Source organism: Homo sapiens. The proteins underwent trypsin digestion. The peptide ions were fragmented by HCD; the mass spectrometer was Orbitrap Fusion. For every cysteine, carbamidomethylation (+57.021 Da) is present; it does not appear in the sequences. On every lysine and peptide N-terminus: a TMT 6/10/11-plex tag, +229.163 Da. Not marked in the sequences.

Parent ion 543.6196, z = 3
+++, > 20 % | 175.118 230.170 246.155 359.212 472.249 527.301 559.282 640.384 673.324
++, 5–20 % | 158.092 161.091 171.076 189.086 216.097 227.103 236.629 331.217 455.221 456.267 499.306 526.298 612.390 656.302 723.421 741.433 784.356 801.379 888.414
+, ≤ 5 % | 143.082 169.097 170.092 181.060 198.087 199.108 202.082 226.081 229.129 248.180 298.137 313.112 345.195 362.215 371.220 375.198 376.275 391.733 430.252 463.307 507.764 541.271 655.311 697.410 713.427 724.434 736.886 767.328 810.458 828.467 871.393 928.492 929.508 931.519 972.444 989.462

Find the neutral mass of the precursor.
A neutral mass of 1627.837 Da follows from (m/z − 1.00728) × 3.

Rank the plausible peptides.
EPAITSQNSPEAR
Chance of being right: 0.99

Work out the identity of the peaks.
158.092	y1-NH3+
161.091	int. TS-CO
169.097	int. PA
171.076	int. TS-H2O
175.118	y1+
189.086	int. TS
198.087	int. SQ-H2O
199.108	int. PE-CO
202.082	int. NS
216.097	int. SQ
227.103	int. PE
229.129	y2-NH3+
230.170	cleaved tag
236.629	y4++
246.155	y2+
298.137	int. PEA
331.217	a1+
359.212	b1+
375.198	y3+
455.221	y4-NH3+
456.267	b2+
472.249	y4+
499.306	a3+
527.301	b3+
541.271	y5-H2O+
559.282	y5+
612.390	a4+
640.384	b4+
655.311	y6-H2O+
656.302	y6-NH3+
673.324	y6+
723.421	b5-H2O+
741.433	b5+
784.356	y7-NH3+
801.379	y7+
810.458	b6-H2O+
828.467	b6+
871.393	y8-NH3+
888.414	y8+
972.444	y9-NH3+
989.462	y9+

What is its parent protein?
Transcription elongation factor A protein 1 (TCEA1, P23193), residues 92 to 104.

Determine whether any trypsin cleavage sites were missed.
Zero missed sites.

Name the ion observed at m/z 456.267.
The peak at m/z 456.267 comes from b2+, that is, the first 2 residues (EP), charge 1+.

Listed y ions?
y1, y2, y3, y4, y5, y6, y7, y8 and y9.